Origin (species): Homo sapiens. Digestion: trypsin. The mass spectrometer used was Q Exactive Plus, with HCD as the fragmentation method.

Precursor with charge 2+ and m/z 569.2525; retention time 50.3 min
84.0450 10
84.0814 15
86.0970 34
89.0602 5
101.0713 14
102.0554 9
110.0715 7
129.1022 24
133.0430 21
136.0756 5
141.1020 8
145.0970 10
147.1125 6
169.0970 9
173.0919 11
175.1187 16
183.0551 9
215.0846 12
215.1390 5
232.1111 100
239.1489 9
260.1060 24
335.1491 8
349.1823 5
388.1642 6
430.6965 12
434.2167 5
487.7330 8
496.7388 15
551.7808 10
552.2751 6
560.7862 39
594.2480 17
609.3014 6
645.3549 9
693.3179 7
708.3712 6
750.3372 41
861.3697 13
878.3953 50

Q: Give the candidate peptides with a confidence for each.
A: C[+57.0215]VQGVC[+57.0215]VC[+57.0215]R [99%]

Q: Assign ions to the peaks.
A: 84.0450: Imm-Q-NH3, 101.0713: Imm-Q, 133.0430: a1, 175.1187: y1, 232.1111: a2, 260.1060: b2, 335.1491: y2, 388.1642: b3, 434.2167: y3, 594.2480: y4, 693.3179: y5, 750.3372: y6, 861.3697: y7-NH3, 878.3953: y7

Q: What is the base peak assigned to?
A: Peak at m/z 232.1111, assigned a2: the first 2 residues (CV), charge 1+, minus CO.

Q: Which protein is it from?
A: Tenascin-X (TNXB, P22105), residues 228 to 236.

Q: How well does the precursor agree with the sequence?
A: The error is +1.4 ppm, given a calculated m/z of 569.2517.